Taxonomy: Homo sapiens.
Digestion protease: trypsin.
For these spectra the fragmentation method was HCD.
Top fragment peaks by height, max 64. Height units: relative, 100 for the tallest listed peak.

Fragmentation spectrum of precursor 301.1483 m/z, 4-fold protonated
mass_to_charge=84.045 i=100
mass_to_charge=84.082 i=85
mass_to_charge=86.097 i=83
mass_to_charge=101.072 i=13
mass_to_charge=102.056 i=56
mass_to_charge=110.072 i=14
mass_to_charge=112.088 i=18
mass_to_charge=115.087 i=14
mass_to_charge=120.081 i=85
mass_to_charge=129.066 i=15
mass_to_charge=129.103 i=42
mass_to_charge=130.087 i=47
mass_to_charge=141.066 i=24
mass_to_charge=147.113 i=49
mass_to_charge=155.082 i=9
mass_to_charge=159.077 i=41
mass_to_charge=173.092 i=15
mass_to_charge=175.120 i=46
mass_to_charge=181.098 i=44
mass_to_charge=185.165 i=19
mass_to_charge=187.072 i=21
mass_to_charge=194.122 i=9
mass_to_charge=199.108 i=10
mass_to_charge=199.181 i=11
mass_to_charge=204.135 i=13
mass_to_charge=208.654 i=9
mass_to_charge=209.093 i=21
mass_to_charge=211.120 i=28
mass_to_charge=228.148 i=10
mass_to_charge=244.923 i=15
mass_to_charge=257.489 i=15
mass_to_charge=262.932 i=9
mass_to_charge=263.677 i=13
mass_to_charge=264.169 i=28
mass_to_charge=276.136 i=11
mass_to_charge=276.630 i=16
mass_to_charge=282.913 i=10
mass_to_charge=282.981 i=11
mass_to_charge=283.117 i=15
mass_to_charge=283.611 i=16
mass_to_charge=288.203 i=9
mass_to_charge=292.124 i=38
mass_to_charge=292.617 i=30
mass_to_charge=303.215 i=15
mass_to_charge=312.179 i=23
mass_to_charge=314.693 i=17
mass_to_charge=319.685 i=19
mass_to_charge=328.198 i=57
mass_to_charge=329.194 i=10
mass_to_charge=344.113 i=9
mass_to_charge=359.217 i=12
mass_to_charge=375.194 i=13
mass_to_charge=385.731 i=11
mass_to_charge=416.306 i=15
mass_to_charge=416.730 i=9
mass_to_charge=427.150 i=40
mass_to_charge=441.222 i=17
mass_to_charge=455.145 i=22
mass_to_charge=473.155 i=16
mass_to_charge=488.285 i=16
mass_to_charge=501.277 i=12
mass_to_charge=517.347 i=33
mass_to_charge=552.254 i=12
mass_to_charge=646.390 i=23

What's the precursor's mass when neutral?
Computed: 1200.564 Da. Method: (m/z − 1.00728) × 4.

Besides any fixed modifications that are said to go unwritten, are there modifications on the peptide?
No reportable modification.

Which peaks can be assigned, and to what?
84.045: immonium E-H2O, 101.072: immonium Q, 102.056: immonium E, 110.072: immonium H, 112.088: immonium R-NH3, 120.081: immonium F, 175.120: y1, 211.120: b2-NH3, 228.148: b2, 276.136: y4-H2O(2+), 276.630: y4-NH3(2+), 312.179: y2, 329.194: a3, 441.222: y3, 552.254: y4-NH3

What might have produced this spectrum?
AREEFQEHR 0.95